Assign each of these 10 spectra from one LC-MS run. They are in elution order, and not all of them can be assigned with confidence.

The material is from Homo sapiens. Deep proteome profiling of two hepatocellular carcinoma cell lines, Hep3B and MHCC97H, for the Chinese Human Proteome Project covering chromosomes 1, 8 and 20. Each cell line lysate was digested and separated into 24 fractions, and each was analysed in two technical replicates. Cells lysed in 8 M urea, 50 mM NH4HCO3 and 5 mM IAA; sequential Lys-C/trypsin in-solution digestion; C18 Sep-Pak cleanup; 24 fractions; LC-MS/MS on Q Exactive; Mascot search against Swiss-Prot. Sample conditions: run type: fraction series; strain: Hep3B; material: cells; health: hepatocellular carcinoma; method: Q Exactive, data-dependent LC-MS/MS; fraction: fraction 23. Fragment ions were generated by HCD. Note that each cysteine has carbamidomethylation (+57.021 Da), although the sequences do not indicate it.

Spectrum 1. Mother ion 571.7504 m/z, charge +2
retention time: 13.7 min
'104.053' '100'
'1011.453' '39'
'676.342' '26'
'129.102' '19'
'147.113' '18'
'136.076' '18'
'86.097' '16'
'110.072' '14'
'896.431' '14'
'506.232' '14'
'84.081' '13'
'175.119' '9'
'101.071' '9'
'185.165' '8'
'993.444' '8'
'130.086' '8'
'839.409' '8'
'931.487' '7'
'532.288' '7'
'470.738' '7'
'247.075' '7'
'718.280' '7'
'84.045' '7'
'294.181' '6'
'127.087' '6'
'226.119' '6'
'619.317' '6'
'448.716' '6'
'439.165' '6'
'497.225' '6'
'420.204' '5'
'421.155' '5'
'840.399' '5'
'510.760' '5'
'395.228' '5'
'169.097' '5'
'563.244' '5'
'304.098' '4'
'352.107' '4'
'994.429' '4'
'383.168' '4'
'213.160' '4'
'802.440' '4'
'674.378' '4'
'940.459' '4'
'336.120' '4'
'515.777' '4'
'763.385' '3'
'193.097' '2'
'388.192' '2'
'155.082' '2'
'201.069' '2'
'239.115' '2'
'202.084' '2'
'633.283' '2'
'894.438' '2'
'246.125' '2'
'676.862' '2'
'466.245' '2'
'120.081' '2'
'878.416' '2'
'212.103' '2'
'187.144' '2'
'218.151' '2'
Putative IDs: {"MN(+0.98)GYGSHTFK": "high, 99%"}
Share of listed intensity explained: 70%
Identified fragments: 84.081 = Imm-K-NH3, 104.053 = Imm-M, 110.072 = Imm-H, 120.081 = Imm-F, 129.102 = y1-H2O, 130.086 = y1-NH3, 136.076 = Imm-Y, 147.113 = y1, 239.115 = int HT, 247.075 = b2, 294.181 = y2, 304.098 = b3, 336.120 = int N(+0.98)GY, 383.168 = int GSHT, 395.228 = y3, 420.204 = y7++, 448.716 = y8++, 497.225 = y9-H2O++, 506.232 = y9++, 532.288 = y4, 563.244 = prec-NH3++, 619.317 = y5, 676.342 = y6, 839.409 = y7, 878.416 = y8-H2O, 896.431 = y8, 993.444 = y9-H2O, 994.429 = y9-NH3, 1011.453 = y9

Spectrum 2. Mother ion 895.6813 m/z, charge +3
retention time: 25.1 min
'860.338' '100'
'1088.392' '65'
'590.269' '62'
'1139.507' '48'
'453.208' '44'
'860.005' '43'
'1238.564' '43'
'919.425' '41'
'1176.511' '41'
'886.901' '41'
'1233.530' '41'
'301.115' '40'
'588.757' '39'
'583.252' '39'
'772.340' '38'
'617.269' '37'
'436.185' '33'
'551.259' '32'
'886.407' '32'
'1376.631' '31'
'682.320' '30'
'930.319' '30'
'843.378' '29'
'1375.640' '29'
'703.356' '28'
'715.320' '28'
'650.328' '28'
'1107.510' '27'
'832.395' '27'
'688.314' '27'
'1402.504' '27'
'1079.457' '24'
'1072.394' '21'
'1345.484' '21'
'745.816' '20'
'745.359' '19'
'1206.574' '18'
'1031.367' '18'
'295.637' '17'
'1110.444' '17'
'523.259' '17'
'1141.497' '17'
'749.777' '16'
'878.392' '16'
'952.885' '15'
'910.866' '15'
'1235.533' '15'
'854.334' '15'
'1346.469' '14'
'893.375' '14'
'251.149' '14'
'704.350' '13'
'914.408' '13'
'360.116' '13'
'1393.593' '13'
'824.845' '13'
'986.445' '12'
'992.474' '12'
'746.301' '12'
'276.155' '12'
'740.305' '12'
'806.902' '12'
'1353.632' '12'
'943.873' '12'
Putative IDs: {"(+42.01)-DNFWEMGDTGPCGPCSEIHYDR": "fairly high, 90%"}
Share of listed intensity explained: 28%
Identified fragments: 295.637 = y4++, 436.185 = y3-NH3, 453.208 = y3, 588.757 = y9++, 590.269 = y4, 617.269 = y10++, 703.356 = y5, 745.816 = y12++, 824.845 = y14++, 832.395 = y6, 910.866 = y16++, 919.425 = y7, 1079.457 = y8, 1176.511 = y9, 1233.530 = y10
Another precursor seems to contribute: NGEIHVDNIDVFCEK/2 at m/z 894.92, with 276.155 = y2, 301.115 = b3, 551.259 = b5, 583.252 = y4, 650.328 = b6, 682.320 = y5, 992.474 = b9, 1107.510 = b10, 1139.507 = y9, 1206.574 = b11, 1238.564 = y10

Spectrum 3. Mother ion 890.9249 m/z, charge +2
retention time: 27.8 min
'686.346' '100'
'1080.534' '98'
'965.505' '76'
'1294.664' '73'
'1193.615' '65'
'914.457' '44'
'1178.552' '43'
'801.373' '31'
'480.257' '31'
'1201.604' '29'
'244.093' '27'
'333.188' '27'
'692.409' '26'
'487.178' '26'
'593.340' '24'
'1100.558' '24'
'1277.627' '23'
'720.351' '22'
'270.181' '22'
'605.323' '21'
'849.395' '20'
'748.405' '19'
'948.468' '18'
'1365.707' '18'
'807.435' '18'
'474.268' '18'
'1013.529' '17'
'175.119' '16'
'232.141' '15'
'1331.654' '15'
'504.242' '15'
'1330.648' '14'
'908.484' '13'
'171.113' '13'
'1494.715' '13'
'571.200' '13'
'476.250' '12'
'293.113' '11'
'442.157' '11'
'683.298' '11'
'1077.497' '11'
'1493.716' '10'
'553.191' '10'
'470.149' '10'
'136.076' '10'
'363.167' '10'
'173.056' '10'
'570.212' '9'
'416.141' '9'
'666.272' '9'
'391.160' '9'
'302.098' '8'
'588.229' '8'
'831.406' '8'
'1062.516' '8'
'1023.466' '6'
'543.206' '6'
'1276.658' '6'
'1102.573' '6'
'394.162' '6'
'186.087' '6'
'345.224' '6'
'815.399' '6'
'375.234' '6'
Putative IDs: {"GDENATLDGTDVLFTGR": "high, 99%"}
Share of listed intensity explained: 51%
Identified fragments: 173.056 = b2, 175.119 = y1, 186.087 = int NA, 232.141 = y2, 244.093 = int EN, 302.098 = b3, 333.188 = y3, 416.141 = b4, 470.149 = b5-NH3, 480.257 = y4, 487.178 = b5, 570.212 = b6-H2O, 571.200 = b6-NH3, 588.229 = b6, 593.340 = y5, 683.298 = b7-H2O, 692.409 = y6, 807.435 = y7, 908.484 = y8, 965.505 = y9, 1062.516 = y10-H2O, 1080.534 = y10, 1193.615 = y11, 1276.658 = y12-H2O, 1277.627 = y12-NH3, 1294.664 = y12, 1365.707 = y13

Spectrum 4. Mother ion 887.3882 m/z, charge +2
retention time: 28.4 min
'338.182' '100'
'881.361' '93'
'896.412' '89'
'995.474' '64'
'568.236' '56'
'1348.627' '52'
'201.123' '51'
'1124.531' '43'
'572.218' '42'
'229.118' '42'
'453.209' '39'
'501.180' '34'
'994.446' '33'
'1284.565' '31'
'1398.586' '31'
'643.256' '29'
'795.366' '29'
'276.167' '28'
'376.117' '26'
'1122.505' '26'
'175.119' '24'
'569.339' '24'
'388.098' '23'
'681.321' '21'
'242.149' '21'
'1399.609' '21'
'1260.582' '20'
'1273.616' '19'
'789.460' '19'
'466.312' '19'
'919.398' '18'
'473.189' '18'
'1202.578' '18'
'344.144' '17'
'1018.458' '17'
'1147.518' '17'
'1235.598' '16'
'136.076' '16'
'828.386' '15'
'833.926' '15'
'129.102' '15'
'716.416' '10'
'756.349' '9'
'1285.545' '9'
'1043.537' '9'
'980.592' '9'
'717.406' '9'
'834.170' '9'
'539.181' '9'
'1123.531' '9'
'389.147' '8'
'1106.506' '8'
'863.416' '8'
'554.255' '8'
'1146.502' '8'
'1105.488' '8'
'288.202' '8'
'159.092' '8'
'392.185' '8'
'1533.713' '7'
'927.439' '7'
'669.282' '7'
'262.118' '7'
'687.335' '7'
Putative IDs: {"DLFNCEVTNLN(+0.98)DYR": "high, 99%"}
Share of listed intensity explained: 45%
Identified fragments: 136.076 = Imm-Y, 175.119 = y1, 201.123 = a2, 229.118 = b2, 262.118 = int FN, 338.182 = y2, 344.144 = int LN(+0.98)D, 389.147 = int CEV, 453.209 = y3, 554.255 = y9-NH3++, 568.236 = y4, 681.321 = y5, 795.366 = y6, 896.412 = y7, 995.474 = y8, 1106.506 = y9-H2O, 1124.531 = y9, 1284.565 = y10, 1398.586 = y11

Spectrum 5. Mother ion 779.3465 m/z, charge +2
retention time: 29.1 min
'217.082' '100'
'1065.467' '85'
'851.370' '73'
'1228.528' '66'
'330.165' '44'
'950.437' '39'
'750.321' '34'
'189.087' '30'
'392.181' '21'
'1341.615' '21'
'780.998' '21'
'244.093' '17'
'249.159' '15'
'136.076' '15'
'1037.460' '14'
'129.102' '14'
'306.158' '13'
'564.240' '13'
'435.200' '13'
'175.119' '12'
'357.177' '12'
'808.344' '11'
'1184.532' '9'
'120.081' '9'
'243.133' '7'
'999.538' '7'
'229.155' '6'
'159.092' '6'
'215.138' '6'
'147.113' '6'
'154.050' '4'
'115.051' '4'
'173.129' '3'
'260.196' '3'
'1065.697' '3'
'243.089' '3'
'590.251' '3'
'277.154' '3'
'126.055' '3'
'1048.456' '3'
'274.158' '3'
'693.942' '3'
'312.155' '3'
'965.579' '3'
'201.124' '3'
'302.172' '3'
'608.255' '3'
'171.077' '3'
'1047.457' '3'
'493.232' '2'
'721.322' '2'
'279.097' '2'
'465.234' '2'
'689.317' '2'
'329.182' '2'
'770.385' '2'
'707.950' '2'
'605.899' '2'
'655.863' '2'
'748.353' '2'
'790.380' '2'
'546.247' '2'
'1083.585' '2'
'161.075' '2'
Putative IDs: {"SELYDVTWEEMR": "high, 99%"}
Share of listed intensity explained: 78%
Identified fragments: 136.076 = Imm-Y, 159.092 = Imm-W, 173.129 = int VT-CO, 175.119 = y1, 189.087 = a2, 201.124 = int VT, 215.138 = int EL-CO, 217.082 = b2, 243.133 = int EL, 249.159 = int LY-CO, 277.154 = int LY, 279.097 = int YD, 302.172 = a3, 306.158 = y2, 312.155 = b3-H2O, 330.165 = b3, 392.181 = int LYD, 435.200 = y3, 465.234 = a4, 493.232 = b4, 564.240 = y4, 590.251 = b5-H2O, 608.255 = b5, 689.317 = b6-H2O, 750.321 = y5, 851.370 = y6, 950.437 = y7, 1047.457 = y8-H2O, 1048.456 = y8-H2O iso1, 1065.467 = y8, 1228.528 = y9, 1341.615 = y10

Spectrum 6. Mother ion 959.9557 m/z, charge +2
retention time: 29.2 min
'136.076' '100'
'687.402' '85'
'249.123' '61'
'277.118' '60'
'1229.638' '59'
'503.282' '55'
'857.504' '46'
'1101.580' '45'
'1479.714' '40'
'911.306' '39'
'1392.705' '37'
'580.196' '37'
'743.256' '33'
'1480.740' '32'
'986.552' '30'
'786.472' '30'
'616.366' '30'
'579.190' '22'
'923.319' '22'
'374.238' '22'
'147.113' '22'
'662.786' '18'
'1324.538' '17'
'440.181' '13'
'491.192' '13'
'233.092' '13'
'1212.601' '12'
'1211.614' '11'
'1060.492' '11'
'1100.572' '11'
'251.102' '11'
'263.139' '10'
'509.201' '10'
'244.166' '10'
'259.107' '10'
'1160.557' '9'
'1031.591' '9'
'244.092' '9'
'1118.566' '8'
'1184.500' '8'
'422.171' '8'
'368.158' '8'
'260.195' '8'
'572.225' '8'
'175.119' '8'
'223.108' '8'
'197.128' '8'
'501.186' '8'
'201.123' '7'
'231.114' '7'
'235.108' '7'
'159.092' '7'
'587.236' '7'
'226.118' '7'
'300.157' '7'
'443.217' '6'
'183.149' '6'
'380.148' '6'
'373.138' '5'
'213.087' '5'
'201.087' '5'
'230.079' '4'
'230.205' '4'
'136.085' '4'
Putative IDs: {"EFYSYQN(+0.98)EAVAIENIK": "high, 99%"}
Share of listed intensity explained: 62%
Identified fragments: 136.076 = Imm-Y, 147.113 = y1, 201.087 = int EA, 223.108 = int YS-CO, 233.092 = int YS-H2O, 244.092 = int QN(+0.98), 249.123 = a2, 251.102 = int YS, 259.107 = b2-H2O, 260.195 = y2, 277.118 = b2, 300.157 = int EAV, 373.138 = int QN(+0.98)E, 374.238 = y3, 422.171 = b3-H2O, 440.181 = b3, 503.282 = y4, 509.201 = b4-H2O, 616.366 = y5, 687.402 = y6, 786.472 = y7, 857.504 = y8, 986.552 = y9, 1101.580 = y10, 1212.601 = y11-NH3, 1229.638 = y11, 1392.705 = y12

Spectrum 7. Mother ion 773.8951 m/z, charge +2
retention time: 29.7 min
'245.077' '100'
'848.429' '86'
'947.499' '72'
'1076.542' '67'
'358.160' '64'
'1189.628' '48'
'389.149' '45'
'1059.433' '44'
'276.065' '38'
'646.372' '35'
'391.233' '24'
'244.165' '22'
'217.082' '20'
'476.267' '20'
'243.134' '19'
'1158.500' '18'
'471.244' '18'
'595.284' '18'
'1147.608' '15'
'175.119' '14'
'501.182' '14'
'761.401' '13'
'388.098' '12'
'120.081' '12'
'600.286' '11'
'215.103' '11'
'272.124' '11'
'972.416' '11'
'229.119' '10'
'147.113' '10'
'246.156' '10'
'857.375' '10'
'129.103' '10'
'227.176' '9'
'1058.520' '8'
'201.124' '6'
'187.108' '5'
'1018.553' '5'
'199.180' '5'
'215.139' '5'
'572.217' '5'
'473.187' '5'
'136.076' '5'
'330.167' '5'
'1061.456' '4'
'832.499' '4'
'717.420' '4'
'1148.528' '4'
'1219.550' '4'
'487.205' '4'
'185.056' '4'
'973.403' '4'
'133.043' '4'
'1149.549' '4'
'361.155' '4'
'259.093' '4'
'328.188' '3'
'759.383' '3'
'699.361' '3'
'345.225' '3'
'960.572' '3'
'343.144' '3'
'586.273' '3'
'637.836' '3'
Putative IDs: {"DEILEVSDGIMVAR": "high, 99%"}
Share of listed intensity explained: 62%
Identified fragments: 175.119 = y1, 187.108 = int VS, 199.180 = int IL-CO, 201.124 = int EV-CO, 215.139 = int EI-CO, 217.082 = a2, 227.176 = int IL, 229.119 = int EV, 243.134 = int EI, 245.077 = b2, 246.156 = y2, 330.167 = a3, 345.225 = y3, 358.160 = b3, 471.244 = b4, 476.267 = y4, 600.286 = b5, 646.372 = y6, 699.361 = b6, 761.401 = y7, 848.429 = y8, 947.499 = y9, 1058.520 = y10-H2O, 1076.542 = y10, 1189.628 = y11
Another precursor seems to contribute: GDVEEDASQLIFPK/2 at m/z 774.38, with 147.113 = y1, 244.165 = y2, 272.124 = b3, 391.233 = y3, 832.499 = y7, 1018.553 = y9, 1147.608 = y10

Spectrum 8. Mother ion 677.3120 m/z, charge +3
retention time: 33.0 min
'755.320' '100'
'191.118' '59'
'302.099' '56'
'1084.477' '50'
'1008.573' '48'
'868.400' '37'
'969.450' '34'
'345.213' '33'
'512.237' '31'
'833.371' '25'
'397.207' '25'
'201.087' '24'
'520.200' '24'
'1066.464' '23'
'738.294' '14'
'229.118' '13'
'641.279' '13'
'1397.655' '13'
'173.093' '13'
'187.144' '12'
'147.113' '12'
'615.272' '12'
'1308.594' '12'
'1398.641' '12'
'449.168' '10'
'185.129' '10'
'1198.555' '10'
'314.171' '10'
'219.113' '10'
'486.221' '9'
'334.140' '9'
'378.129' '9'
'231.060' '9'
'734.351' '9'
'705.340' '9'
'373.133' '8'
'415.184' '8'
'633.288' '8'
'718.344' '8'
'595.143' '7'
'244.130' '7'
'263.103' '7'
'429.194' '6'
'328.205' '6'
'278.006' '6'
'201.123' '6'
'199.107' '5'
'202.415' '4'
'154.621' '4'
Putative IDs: {"AFDDAIAELDTLNEDSYK": "high, 99%"}
Share of listed intensity explained: 78%
Identified fragments: 147.113 = y1, 173.093 = int AE-CO, 185.129 = int AI, 191.118 = a2, 199.107 = y3++, 201.087 = int AE, 201.123 = int LD-CO, 219.113 = b2, 229.118 = int LD, 231.060 = int DD, 263.103 = int FD, 302.099 = int DDA, 314.171 = int IAE, 334.140 = b3, 378.129 = int FDD, 397.207 = y3, 415.184 = int DDAI, 449.168 = b4, 512.237 = y4, 520.200 = b5, 615.272 = b6-H2O, 633.288 = b6, 641.279 = y5, 738.294 = y6-NH3, 755.320 = y6, 833.371 = b8, 868.400 = y7, 969.450 = y8, 1066.464 = y9-H2O, 1084.477 = y9, 1308.594 = y11-H2O, 1397.655 = y12

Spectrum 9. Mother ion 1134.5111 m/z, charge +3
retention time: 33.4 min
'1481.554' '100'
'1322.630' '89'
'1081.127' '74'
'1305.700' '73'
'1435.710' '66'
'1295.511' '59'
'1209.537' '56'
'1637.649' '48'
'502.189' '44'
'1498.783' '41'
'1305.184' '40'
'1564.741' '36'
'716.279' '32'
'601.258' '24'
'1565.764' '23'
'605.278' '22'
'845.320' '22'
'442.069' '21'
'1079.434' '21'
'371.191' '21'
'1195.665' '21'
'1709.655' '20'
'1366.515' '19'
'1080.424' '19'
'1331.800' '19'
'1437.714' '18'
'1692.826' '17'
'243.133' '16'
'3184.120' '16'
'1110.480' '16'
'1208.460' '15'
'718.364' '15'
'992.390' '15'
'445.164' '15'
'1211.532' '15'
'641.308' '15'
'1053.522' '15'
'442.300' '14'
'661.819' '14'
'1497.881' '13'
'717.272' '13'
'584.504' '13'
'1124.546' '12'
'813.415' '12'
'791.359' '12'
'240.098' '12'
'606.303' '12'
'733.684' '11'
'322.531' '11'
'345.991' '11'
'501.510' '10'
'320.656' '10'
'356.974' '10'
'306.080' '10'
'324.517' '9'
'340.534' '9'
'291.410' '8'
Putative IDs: {"FLNEHPGGEEVLLEQAGVDASESFEDVGHSSD via the M+1 peak": "fairly high, 90%"}
Share of listed intensity explained: 57%
Identified fragments: 243.133 = int LE, 371.191 = int LEQ, 445.164 = y4, 502.189 = y5, 601.258 = y6, 605.278 = b11++, 641.308 = b5, 661.819 = b12++, 716.279 = y7, 718.364 = b13++, 845.320 = y8, 992.390 = y9, 1053.522 = b20++, 1079.434 = y10, 1110.480 = b10, 1208.460 = y11, 1209.537 = b11, 1295.511 = y12, 1322.630 = b12, 1366.515 = y13, 1435.710 = b13, 1481.554 = y14, 1564.741 = b14, 1637.649 = y16, 1692.826 = b15

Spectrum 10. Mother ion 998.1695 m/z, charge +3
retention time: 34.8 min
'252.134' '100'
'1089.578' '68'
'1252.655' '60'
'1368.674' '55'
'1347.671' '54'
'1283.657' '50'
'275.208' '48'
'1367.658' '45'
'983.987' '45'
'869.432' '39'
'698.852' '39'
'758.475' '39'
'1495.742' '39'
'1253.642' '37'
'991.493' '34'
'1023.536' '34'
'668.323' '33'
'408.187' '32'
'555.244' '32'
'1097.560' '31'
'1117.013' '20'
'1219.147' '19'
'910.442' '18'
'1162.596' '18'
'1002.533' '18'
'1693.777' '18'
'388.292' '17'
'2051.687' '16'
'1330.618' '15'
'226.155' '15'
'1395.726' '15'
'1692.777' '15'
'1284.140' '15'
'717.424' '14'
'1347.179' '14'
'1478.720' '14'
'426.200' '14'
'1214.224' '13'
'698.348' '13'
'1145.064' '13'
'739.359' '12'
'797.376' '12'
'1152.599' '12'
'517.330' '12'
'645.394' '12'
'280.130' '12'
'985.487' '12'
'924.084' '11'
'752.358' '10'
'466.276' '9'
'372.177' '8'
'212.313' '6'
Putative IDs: {"(+42.01)-EKEELELLKEDVQDYSEDLQEIKK": "medium, 75%", "EK(+42.01)EELELLKEDVQDYSEDLQEIKK": "very low, 25%"}
The site of the modification is ambiguous.
Identified fragments (top candidate): 275.208 = y2, 372.177 = int EEL, 388.292 = y3, 517.330 = y4, 645.394 = y5, 739.359 = y12-H2O++, 758.475 = y6, 983.987 = y16++, 1002.533 = y8, 1089.578 = y9, 1152.599 = y19-H2O++, 1252.655 = y10, 1283.657 = b10, 1347.179 = y22++, 1367.658 = y11, 1478.720 = y12-NH3, 1495.742 = y12, 1692.777 = y14-NH3, 1693.777 = y14-NH3 iso1